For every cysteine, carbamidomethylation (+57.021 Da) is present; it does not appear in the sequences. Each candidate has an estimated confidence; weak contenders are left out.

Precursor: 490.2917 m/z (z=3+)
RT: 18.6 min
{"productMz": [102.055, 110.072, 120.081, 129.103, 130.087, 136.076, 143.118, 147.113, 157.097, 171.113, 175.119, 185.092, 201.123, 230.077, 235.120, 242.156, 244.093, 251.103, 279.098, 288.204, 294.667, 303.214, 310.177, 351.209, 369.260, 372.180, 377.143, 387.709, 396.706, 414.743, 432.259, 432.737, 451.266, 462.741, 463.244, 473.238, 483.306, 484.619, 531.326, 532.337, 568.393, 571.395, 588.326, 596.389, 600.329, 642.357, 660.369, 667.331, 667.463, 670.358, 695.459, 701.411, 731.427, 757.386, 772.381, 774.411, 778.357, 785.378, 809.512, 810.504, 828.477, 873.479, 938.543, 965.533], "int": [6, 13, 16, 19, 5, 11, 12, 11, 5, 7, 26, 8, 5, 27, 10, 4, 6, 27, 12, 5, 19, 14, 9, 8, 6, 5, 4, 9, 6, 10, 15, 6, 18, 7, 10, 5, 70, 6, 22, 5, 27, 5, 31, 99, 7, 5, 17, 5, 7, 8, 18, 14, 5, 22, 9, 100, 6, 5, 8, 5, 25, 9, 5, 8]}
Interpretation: RVINLVNEVEKR
How sure: 99%
Chemical formula: C63H113N21O19 | Precursor error: +0.8 ppm | Intensity explained: 54% | Backbone bonds with an ion: 9 of 11 | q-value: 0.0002 | Organism: Vibrio cholerae | Order not shown by the fragments: R1-I3
Matched peaks: 175.119 is y1; 303.214 is y2; 432.259 is y3; 531.326 is y4; 660.369 is y5; 774.411 is y6; 387.709 is y6++; 873.479 is y7; 369.260 is b3; 483.306 is b4; 242.156 is b4++; 596.389 is b5; 695.459 is b6; 938.543 is b8; 642.357 is y5-H2O; 757.386 is y6-NH3; 120.081 is b2-NH3++; 568.393 is a5; 667.463 is a6; 484.619 is parent-NH3+++; 244.093 is internal-NE; 102.055 is immonium E
Likely also present: LGTPHHPCLAVLR/3 at m/z 490.94, with 171.113 is b2; 288.204 is y2; 571.395 is y5; 731.427 is y6; 828.477 is y7; 965.533 is y8

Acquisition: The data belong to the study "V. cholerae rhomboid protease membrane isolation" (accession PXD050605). In terms of species, the sample is from Vibrio cholerae O1 biovar El Tor str. N16961. Recorded for this sample: strain: N16961; material: membrane fraction; fraction: gel band 10. The peptides come from proteins digested with trypsin. Instrument of acquisition: Orbitrap Fusion Lumos.